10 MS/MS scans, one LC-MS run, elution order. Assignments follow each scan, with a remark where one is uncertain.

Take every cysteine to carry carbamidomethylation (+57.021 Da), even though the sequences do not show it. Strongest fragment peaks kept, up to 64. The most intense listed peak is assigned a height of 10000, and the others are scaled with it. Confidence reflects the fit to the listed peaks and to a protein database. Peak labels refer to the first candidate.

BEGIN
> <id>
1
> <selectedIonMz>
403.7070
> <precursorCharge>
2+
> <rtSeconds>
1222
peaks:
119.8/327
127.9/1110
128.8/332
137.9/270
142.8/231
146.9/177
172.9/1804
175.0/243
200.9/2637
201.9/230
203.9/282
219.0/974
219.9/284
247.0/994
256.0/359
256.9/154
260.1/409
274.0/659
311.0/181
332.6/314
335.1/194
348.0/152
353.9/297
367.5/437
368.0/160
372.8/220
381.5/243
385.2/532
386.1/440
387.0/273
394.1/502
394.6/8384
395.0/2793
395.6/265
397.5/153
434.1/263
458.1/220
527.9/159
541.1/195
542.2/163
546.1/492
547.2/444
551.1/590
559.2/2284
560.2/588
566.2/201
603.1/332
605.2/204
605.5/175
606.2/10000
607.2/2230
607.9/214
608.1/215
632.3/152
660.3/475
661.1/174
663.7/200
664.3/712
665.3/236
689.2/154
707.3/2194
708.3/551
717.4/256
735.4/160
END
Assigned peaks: y4 434.1, y6 +GD 606.2, y7 +T 707.3, b2 +VT 200.9, b6 603.1, b7 +G 660.3, a2 172.9, precursor-H2O++ 394.6, y6 iso1 607.2, b7 iso1 661.1, y7 iso1 708.3
Peptide: VTGDVMGK (confidence 0.75)

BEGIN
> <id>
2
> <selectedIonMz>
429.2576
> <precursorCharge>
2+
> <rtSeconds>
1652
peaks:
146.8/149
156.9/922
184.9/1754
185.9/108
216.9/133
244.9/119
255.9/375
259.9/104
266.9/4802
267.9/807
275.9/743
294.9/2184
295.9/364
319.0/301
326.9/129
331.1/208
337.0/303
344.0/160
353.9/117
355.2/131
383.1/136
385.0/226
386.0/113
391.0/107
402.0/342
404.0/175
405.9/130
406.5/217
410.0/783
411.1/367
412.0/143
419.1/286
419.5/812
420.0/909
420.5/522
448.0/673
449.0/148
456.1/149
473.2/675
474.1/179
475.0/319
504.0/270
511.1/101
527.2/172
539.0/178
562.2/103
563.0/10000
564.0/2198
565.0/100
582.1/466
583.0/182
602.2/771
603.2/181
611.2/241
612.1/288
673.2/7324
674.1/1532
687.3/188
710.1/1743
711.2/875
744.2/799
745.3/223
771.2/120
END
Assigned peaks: y3 +ALK 331.1, y4 +A 402.0, y5 +A 473.2, y6 +E 602.2, y7 +A 673.2, y7++ 337.0, y8 +A 744.2, b2 +LA 184.9, b3 +A 255.9, a2 156.9, precursor-H2O++ 420.0, y5 iso1 474.1, y6 iso1 603.2, y7 iso1 674.1, y8 iso1 745.3
Peptide: LAAEAAALK (confidence 0.98)

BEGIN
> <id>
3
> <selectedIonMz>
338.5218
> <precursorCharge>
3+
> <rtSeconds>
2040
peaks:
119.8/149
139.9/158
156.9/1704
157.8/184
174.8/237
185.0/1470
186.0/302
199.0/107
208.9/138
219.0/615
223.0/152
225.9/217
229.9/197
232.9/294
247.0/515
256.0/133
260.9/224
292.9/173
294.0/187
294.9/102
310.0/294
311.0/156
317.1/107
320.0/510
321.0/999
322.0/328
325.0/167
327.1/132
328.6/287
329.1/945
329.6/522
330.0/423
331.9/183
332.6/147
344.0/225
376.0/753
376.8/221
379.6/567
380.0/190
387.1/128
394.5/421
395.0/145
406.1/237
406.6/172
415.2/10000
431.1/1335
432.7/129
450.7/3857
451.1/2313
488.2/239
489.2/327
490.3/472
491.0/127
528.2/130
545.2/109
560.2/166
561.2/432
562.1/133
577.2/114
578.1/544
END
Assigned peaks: y7++ 415.2, y8++ +A 450.7, b2 +LA 185.0
Peptide: LAAALDHFR (confidence 0.90)

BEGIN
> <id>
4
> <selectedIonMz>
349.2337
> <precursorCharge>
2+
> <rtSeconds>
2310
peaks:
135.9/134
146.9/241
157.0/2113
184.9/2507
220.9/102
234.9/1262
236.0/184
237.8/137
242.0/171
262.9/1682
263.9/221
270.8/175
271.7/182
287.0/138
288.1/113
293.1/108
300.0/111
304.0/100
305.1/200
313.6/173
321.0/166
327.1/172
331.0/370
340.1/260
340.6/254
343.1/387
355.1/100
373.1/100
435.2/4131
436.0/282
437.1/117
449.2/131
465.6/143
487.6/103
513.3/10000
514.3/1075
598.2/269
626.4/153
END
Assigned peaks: y1 +K 146.9, y3 +PV 343.1, y5 +GL 513.3, b2 +AL 184.9, a2 157.0, precursor-H2O++ 340.1, y5 iso1 514.3
Peptide: ALGLPVK (confidence 0.45)

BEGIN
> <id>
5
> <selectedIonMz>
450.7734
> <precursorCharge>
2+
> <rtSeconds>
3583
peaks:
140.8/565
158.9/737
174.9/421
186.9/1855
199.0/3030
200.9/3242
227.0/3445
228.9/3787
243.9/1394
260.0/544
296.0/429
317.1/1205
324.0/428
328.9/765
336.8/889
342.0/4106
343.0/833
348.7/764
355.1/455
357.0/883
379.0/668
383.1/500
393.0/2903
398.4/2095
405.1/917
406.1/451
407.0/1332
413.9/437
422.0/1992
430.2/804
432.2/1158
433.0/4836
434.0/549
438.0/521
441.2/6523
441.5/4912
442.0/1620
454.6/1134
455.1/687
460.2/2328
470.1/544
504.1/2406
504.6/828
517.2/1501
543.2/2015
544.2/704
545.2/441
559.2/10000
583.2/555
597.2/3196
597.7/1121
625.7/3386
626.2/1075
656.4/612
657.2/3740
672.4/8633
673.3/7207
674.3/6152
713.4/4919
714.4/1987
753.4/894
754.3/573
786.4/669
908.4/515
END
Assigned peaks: y2 +IK 260.0, y4 +AE 460.2, y5 +V 559.2, y6 +I 672.4, y6++ 336.8, b2 +DL 228.9, b3 +I 342.0, b4 +V 441.2, b3-H2O 324.0, a2 200.9, precursor-H2O++ 441.5
Peptide: DLIVAEIK (confidence 0.85)

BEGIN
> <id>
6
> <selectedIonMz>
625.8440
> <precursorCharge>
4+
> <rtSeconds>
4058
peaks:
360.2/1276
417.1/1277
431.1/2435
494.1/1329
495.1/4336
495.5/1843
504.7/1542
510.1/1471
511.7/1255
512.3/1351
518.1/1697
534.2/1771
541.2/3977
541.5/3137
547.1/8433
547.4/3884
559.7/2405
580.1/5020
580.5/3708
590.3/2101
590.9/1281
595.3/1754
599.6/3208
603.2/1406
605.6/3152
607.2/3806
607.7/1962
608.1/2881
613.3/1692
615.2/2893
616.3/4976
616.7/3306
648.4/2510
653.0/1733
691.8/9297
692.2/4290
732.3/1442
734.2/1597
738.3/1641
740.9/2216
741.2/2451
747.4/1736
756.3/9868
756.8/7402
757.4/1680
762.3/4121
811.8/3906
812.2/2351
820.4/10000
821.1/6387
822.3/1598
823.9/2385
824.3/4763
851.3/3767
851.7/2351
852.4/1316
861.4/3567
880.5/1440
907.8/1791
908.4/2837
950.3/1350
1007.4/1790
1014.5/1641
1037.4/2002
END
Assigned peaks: y4 360.2, y7 +AAL 615.2, y12++ 590.9, y13++ +D 648.4, y14++ +S 691.8, y15++ +E 756.3, y16++ +Q 820.4, y16+++ 547.4, y17+++ +V 580.5, b7 762.3, b8 +V 861.4, b9++ +Q 495.1, b15++ 851.3, b16++ +L 907.8, b19++ +AAA 1014.5
Peptide: APHLETIVQESDRPQLAAALAAAK (confidence 0.98)

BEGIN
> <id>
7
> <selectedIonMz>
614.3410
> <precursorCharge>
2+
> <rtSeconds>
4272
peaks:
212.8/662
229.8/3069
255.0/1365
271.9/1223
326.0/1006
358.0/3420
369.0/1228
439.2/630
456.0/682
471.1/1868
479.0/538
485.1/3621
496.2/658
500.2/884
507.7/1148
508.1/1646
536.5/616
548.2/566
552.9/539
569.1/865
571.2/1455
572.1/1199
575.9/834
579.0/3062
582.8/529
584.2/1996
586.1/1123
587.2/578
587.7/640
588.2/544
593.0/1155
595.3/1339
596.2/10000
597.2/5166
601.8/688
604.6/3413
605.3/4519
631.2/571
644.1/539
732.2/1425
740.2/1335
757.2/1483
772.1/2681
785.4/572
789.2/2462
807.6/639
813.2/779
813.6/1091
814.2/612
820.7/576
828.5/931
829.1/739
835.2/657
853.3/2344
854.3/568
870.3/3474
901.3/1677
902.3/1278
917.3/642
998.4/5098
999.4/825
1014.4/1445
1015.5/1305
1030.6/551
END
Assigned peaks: none made
Peptide: unidentified

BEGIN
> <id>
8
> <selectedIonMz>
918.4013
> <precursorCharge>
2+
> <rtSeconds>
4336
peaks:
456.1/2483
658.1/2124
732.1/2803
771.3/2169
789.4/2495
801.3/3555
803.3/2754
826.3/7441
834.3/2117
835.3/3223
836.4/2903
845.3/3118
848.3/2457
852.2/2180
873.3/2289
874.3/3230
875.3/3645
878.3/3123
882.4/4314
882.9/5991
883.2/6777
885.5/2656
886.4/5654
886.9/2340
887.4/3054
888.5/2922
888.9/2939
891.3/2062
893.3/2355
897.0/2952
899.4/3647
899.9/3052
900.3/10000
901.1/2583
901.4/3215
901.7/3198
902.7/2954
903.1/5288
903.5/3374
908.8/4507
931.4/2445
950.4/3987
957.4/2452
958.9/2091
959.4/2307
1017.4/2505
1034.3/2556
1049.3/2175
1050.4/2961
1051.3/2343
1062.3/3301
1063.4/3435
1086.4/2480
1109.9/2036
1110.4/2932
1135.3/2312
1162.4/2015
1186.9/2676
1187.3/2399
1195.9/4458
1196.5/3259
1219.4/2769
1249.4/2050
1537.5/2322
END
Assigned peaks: none made
Peptide: not identified

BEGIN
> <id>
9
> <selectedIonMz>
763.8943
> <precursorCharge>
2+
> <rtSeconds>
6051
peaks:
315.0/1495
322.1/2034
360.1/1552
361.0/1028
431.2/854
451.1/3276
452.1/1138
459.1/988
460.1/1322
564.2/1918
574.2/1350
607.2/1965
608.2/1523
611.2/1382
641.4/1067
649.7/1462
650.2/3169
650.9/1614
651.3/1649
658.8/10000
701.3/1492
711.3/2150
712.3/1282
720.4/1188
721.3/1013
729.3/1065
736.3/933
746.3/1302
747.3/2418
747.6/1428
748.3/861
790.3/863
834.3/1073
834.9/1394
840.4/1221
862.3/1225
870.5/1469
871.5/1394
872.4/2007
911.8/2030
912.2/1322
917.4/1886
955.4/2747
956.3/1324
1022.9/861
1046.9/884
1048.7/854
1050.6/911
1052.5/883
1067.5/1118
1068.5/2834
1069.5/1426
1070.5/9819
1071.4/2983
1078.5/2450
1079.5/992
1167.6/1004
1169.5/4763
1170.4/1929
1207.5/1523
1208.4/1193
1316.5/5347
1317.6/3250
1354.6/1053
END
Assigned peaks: y5 607.2, y6 +L 720.4, b5 or y4 460.1, b10 or y9 1067.5
Peptide: ESGSVSFLLFVADR (confidence 0.60)

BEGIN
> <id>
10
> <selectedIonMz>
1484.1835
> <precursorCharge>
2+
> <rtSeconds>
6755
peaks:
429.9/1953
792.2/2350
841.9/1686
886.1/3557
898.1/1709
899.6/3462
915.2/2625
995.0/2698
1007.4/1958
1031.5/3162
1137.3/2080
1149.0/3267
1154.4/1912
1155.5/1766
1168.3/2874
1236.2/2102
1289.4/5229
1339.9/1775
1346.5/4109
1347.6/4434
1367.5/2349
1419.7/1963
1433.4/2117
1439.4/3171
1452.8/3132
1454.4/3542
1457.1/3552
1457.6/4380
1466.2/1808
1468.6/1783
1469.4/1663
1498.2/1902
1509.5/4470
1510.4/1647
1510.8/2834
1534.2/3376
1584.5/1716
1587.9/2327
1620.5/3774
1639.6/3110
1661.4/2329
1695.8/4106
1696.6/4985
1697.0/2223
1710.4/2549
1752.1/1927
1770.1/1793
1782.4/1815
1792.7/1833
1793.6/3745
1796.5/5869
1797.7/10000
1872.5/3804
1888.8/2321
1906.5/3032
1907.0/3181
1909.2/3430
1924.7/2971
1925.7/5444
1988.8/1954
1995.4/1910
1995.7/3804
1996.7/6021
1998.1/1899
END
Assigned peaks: none made
Peptide: not identified

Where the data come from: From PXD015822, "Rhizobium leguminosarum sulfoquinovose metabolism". This sample is of Rhizobium cf. leguminosarum origin. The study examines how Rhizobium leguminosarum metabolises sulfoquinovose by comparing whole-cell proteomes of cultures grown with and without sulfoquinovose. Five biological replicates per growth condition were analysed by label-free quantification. Sample details: material: whole cell lysate; treatment: sulfoquinovose. The protein sample was treated with trypsin for digestion. Peptides were fragmented with CID and the spectra were recorded on LTQ Orbitrap Elite. Fragment masses are of low resolution, good to about 0.5 m/z.